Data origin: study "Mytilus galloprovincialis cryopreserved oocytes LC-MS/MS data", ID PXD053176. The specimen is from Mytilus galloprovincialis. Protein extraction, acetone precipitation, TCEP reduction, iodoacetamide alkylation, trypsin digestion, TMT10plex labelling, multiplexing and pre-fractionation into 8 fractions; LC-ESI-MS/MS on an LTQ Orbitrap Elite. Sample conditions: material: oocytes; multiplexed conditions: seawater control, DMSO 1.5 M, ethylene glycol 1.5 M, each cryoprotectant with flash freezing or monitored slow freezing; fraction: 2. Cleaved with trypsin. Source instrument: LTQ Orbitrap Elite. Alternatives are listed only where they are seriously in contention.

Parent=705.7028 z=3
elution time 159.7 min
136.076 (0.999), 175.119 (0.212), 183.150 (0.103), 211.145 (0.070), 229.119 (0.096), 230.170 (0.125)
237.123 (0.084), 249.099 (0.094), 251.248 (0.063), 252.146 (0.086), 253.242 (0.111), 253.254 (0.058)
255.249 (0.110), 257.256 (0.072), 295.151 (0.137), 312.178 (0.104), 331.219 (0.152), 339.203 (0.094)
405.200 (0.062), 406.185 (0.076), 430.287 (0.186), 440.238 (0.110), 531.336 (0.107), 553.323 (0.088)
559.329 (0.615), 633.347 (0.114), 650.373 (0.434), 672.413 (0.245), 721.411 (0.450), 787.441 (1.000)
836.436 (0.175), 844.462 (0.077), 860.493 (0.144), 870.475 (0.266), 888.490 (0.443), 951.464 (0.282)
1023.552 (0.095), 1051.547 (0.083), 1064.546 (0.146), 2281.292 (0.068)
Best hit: [TMT6plex]-TVELDTYLDDAPIQHR
How sure: 99%
Theoretical neutral mass: 2114.0847 Da; Protein match: Actin-modulator (MGAL_10B052904, A0A8B6HHG6); Taxon: Mytilus galloprovincialis
Matched peaks:
y1	175.119
y2	312.178
y3	440.238
y4	553.323
y5	650.373
y6	721.411
y7	836.436
y8	951.464
y9	1064.546
b1	331.219
b2	430.287
b3	559.329
b4	672.413
b5	787.441
b6	888.490
b7	1051.547
y2-NH3	295.151
y5-NH3	633.347
b6-H2O	870.475
a3	531.336
a6	860.493
a7	1023.552
internal-PI-CO	183.150
internal-PI	211.145
internal-VE	229.119
internal-PIQ	339.203
Y immonium	136.076
cleaved tag	230.170